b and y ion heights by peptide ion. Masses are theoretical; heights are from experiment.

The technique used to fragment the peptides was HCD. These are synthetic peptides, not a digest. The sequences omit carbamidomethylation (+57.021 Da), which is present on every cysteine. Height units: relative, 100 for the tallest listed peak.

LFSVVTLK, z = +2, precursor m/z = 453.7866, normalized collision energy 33
[
147.1128[25] y1
260.1969[20] y2
261.1598[16] b2
348.1918[3] b3
361.2445[38] y3
460.3130[27] y4
559.3813[12] y5
646.4134[100] y6
793.4818[35] y7
]

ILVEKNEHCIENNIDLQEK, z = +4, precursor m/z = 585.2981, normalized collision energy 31
[
147.1128[4] y1
227.1754[23] b2
259.1526[3] y4^2
276.1554[11] y2
326.2438[3] b3
373.2082[2] y6^2
404.2140[9] y3
455.2864[2] b4
482.2665[2] b8^2
517.2980[23] y4
531.9279[2] b13^3
562.2819[6] b9^2
618.8239[4] b10^2
632.3250[100] y5
683.3452[11] b11^2
731.3599[2] b18^3
740.3666[25] b12^2
745.4091[8] y6
797.3881[33] b13^2
826.4669[2] b7
911.4436[3] b15^2
963.5258[3] b8
]

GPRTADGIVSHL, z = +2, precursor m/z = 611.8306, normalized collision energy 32
[
132.1019[8] y1
269.1608[67] y2
311.1826[4] b3
356.1928[48] y3
370.7005[8] y7^2
384.7036[5] b8^2
434.2378[5] b9^2
455.2613[14] y4
477.7538[7] b10^2
483.2674[3] b5
546.2833[46] b11^2
598.2944[42] b6
625.3668[9] y6
655.3158[9] b7
740.3937[15] y7
768.3999[53] b8
867.4683[70] b9
912.4785[5] y9
954.5003[100] b10
]

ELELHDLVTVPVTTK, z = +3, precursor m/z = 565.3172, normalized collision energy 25
[
147.1128[2] y1
243.1339[3] b2
248.1605[2] y2
273.1683[36] y5^2
322.7025[5] y6^2
349.2082[7] y3
425.7189[2] b7^2
448.2766[3] y4
525.7769[3] b9^2
545.3293[100] y5
605.3455[2] y11^2
644.3978[14] y6
661.8876[3] y12^2
726.4089[9] y13^2
737.3464[4] b6
745.4454[52] y7
782.9509[2] y14^2
844.5139[5] y8
850.4305[9] b7
949.4989[5] b8
1050.5466[5] b9
]

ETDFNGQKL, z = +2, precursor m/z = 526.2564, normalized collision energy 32
[
132.1019[33] y1
231.0975[12] b2
260.1969[100] y2
346.1245[8] b3
388.2554[10] y3
445.2769[77] y4
559.3198[90] y5
706.3882[56] y6
821.4152[90] y7
922.4629[20] y8
]

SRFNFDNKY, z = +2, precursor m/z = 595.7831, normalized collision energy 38
[
182.0812[19] y1
244.1404[20] b2
253.1295[1] b4^2
310.1761[11] y2
391.2088[5] b3
424.2191[4] y3
505.2518[35] b4
652.3202[16] b5
767.3471[100] b6
881.3900[31] b7
1009.4850[5] b8
]

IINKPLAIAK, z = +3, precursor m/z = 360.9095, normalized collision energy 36
[
147.1128[68] y1
218.1499[95] y2
227.1754[8] b2
306.7076[8] y6^2
331.2340[41] y3
370.7551[3] y7^2
375.7473[5] b7^2
402.2711[51] y4
484.3186[5] y9^2
515.3552[19] y5
612.4079[100] y6
740.5029[8] y7
750.4872[3] b7
854.5458[3] y8
]

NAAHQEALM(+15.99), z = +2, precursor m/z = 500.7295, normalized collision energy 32
[
166.0532[100] y1
186.0873[4] b2
257.1244[1] b3
279.1373[12] y2
326.1459[2] b6^2
361.6645[2] b7^2
394.1833[10] b4
522.2419[10] b5
651.2845[22] b6
722.3217[41] b7
815.3716[1] y7
835.4057[16] b8
]

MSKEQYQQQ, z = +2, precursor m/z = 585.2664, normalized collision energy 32
[
147.0764[100] y1
275.1350[26] y2
476.2173[38] b4
604.2759[39] b5
767.3392[35] b6
895.3978[34] b7
1038.4851[20] y8
]

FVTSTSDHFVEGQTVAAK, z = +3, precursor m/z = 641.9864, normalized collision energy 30
[
147.1128[8] y1
218.1499[8] y2
247.1441[24] b2
289.1870[11] y3
388.2554[1] y4
489.3031[2] y5
593.8144[10] y11^2
674.3832[8] y7
694.8439[6] y13^2
745.3677[10] y14^2
788.8837[19] y15^2
803.4258[31] y8
839.4076[100] y16^2
875.3893[4] b8
888.9418[9] y17^2
889.4232[9] b17^2
902.4942[21] y9
1049.5626[9] y10
1186.6215[5] y11
]